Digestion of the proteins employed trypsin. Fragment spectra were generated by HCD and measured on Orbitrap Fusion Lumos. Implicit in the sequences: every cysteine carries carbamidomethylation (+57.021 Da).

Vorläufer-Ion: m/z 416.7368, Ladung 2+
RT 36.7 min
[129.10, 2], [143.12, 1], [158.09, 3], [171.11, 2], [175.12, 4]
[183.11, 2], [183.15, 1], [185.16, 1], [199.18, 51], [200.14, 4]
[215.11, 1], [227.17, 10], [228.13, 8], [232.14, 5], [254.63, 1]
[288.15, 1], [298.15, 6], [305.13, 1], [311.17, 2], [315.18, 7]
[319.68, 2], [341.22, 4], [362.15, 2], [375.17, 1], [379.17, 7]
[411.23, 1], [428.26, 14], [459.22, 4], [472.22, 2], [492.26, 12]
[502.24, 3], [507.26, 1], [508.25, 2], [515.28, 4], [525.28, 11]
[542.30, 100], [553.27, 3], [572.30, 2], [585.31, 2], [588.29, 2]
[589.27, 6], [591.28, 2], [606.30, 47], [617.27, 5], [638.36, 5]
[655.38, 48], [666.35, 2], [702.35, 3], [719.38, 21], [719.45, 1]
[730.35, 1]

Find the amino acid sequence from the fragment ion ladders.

The precursor ion (m/z 416.7368, charge 2+) has a neutral mass of 831.459 Da.

Reading from the C-terminal end, the y series starts at water plus a proton (19.018):
y1 175.12: +156.10 = R
y2 232.14: +57.02 = G
y3 379.17: +147.03 = M(+15.99)
y4 492.26: +113.09 = L/I
y5 606.30: +114.04 = N
y6 719.38: +113.08 = L/I
Last y ion to MH+: 113.09 = L/I

b ladder as read from the N-terminus, with a proton (1.007) as the base:
b2 227.17: +226.16 = a mass that would fit L/I + L/I
b3 341.22: +114.05 = N

The peptide in the match is ILNLM[Oxidation]GR, at 831.464 Da by calculation. The mass differences alone cannot distinguish L from I.

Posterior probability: 99%
Fragment ions: 158.09 = y1-NH3+ | 175.12 = y1+ | 199.18 = a2+ | 200.14 = internal LN-CO | 215.11 = y2-NH3+ | 227.17 = b2+ | 228.13 = internal LN | 232.14 = y2+ | 315.18 = y3-CH4SO+ | 341.22 = b3+ | 362.15 = y3-NH3+ | 375.17 = internal NLM[Oxidation] | 379.17 = y3+ | 428.26 = y4-CH4SO+ | 492.26 = y4+ | 542.30 = y5-CH4SO+ | 589.27 = y5-NH3+ | 606.30 = y5+ | 655.38 = y6-CH4SO+ | 702.35 = y6-NH3+ | 719.38 = y6+